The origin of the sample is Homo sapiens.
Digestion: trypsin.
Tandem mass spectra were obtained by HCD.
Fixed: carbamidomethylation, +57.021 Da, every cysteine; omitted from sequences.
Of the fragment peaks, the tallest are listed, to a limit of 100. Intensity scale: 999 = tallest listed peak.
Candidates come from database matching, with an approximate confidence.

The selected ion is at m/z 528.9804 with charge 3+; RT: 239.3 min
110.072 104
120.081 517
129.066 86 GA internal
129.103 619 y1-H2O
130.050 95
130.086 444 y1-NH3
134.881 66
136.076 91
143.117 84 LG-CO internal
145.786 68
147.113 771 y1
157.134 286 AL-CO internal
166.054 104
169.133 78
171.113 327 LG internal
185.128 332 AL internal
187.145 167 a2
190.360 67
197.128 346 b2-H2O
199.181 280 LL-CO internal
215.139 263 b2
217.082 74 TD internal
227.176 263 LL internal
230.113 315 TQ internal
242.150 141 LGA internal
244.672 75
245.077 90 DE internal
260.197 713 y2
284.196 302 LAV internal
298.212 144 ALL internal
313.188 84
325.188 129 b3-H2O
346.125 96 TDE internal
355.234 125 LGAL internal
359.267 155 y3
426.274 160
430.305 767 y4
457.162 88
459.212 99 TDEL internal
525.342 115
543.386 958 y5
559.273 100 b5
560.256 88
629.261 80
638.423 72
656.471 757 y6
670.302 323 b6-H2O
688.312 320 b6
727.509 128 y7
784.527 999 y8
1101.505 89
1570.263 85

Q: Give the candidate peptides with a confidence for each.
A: LTQTDELGALLAVLK
Chance of being right: 99%

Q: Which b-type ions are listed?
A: b2, b5 and b6.

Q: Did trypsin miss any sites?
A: No missed cleavages.

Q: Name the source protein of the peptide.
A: HEAT repeat-containing protein 6 (HEATR6, Q6AI08), residues 253 to 267.